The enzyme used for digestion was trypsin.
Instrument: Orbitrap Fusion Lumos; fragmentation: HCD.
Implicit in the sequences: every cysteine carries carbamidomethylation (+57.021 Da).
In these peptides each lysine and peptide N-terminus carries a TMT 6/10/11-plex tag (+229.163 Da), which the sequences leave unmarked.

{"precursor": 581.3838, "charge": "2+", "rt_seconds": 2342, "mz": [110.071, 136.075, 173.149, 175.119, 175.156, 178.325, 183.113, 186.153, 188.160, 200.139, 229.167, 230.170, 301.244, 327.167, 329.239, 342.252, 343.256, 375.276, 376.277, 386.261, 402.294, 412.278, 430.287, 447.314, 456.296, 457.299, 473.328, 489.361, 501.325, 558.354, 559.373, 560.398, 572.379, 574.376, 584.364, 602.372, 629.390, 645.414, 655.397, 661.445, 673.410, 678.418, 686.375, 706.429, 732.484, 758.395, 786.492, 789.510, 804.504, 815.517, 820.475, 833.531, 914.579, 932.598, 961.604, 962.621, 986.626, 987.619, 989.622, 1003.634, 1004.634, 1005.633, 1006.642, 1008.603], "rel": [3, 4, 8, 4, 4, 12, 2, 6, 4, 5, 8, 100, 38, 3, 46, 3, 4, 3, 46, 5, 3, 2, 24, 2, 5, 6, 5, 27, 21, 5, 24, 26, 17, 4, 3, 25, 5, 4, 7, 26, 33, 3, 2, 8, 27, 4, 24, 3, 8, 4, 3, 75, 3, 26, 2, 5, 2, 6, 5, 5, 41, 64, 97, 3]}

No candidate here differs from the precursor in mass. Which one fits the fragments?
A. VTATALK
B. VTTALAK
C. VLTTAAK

Candidate A. Matched fragment ions of the b and y series: 12 for A, 9 for B and 5 for C.

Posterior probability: 0.99
Marked peaks: 230.170: intact tag; 301.244: a1; 329.239: b1; 376.277: y1; 402.294: a2; 412.278: b2-H2O; 430.287: b2; 473.328: a3; 489.361: y2; 501.325: b3; 560.398: y3; 572.379: parent-H2O++; 574.376: a4; 584.364: b4-H2O; 602.372: b4; 645.414: a5; 655.397: b5-H2O; 661.445: y4; 673.410: b5; 732.484: y5; 786.492: b6; 815.517: y6-H2O; 833.531: y6